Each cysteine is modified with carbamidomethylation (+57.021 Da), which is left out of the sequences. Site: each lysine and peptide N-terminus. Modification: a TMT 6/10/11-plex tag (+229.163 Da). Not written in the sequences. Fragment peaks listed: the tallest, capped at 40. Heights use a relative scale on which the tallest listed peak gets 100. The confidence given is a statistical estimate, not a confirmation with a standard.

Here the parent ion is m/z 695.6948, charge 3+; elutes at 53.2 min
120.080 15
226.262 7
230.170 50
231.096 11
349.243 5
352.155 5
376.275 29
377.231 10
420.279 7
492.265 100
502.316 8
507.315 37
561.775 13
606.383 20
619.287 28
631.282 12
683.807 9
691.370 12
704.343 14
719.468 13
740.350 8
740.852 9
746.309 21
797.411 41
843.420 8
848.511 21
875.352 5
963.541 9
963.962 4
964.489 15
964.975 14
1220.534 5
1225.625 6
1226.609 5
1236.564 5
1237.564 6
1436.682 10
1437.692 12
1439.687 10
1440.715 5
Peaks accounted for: 120.08 [immonium F], 230.17 [tag ion], 349.24 [a1], 376.28 [y1], 492.27 [b2], 507.32 [y2], 561.78 [b7(2+)], 606.38 [y3], 619.29 [b8(2+)], 631.28 [internal PDRFD], 683.81 [b9(2+)], 691.37 [y9(2+)], 704.34 [b4], 719.47 [y4], 740.35 [b10(2+)], 740.85 [b10(2+) iso1], 746.31 [internal PDRFDD], 797.41 [y11(2+)], 843.42 [b5-NH3], 848.51 [y5], 963.54 [y6], 1220.53 [b8-NH3], 1225.63 [y8], 1237.56 [b8]
ID: FDPDRFDDELVMK, 0.99
Modified residues: only the fixed ones
Chemical formula: C88[13C]8H147N19[15N]2O28S
Explained intensity: 79%
Backbone bonds with an ion: 9 of 12
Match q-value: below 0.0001
Protein: Cytochrome P450 20A1 (CYP20A1, Q6UW02)
Location: 384-396
Organism: Homo sapiens
Order taken from the database: F1-D2, P3-D4, F6-D7

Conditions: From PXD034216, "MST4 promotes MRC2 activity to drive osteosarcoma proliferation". The biological material was derived from Homo sapiens. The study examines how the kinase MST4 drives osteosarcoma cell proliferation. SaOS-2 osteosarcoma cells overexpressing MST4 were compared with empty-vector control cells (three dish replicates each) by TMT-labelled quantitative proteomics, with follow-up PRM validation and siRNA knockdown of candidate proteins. Recorded for this sample: strain: SaOS-2; material: osteosarcoma cells; tmt mix: MST4 overexpression and empty vector control, three replicates each. Cleavage enzyme: trypsin. For these measurements the instrument was Orbitrap Fusion and fragmentation was done by HCD.